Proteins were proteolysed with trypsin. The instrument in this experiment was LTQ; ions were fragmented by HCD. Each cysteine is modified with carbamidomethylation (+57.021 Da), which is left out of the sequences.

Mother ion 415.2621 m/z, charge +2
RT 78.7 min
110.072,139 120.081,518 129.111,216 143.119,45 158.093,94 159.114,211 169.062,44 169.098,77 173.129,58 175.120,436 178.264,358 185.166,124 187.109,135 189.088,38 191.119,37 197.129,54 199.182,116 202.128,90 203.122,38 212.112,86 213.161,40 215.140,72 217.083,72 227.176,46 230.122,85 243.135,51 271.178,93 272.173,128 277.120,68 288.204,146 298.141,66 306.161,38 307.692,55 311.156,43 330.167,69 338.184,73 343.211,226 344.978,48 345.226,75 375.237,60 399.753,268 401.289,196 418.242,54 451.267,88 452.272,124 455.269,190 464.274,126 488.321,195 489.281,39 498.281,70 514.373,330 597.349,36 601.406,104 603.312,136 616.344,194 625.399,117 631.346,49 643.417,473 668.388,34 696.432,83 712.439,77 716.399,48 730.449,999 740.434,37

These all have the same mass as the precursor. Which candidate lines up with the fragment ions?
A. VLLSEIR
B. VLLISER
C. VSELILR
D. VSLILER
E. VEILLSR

Option: C; peptide: VSELILR.

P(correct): 0.95
Lower-ranked matches: VSEIIIR (prob. 0.05)
Peak annotations, assuming the first: 158.09 is y1-NH3, 159.11 is a2, 169.10 is b2-H2O, 175.12 is y1, 187.11 is b2, 189.09 is internal-SE-CO, 199.18 is internal-LI-CO, 215.14 is internal-EL-CO, 217.08 is internal-SE, 227.18 is internal-LI, 243.14 is internal-EL, 271.18 is y2-NH3, 288.20 is y2, 298.14 is b3-H2O, 330.17 is internal-SEL, 401.29 is y3, 514.37 is y4, 625.40 is y5-H2O, 643.42 is y5, 712.44 is y6-H2O, 730.45 is y6